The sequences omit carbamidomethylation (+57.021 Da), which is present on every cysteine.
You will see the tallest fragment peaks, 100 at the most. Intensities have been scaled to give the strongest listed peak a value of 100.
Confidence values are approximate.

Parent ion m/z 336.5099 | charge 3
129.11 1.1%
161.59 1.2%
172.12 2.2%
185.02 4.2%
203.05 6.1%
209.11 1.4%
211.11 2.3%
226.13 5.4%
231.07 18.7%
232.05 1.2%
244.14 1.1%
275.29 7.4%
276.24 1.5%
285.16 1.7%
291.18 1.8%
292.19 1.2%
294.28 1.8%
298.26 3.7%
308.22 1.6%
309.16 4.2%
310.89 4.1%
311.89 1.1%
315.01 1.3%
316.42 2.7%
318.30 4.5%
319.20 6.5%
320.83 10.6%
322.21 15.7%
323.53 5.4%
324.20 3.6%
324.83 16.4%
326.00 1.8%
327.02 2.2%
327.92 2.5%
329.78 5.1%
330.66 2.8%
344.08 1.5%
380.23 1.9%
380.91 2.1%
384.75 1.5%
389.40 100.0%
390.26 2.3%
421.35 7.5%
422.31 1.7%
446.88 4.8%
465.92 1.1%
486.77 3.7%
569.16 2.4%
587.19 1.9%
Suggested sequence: DDIDKVFR [near certain]
Mods: none
Monoisotopic mass: 1006.5084 Da
Precursor error: -0.5 ppm
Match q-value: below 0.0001
Order not shown by the fragments: I3-D4, F7-R8
Fragment ions: 389.40 -> y6++, 231.07 -> b2+, 322.21 -> y2+, 421.35 -> y3+, 275.29 -> y4++, 203.05 -> a2+, 446.88 -> y7++, 422.31 -> y3+ isotope

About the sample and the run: The material is from Magallana gigas. Sample details: material: gill mitochondria; extract: phosphoprotein-enriched mitochondrial proteins. Protein cleavage by trypsin. MS2 resolution: low (0.5 m/z tolerance).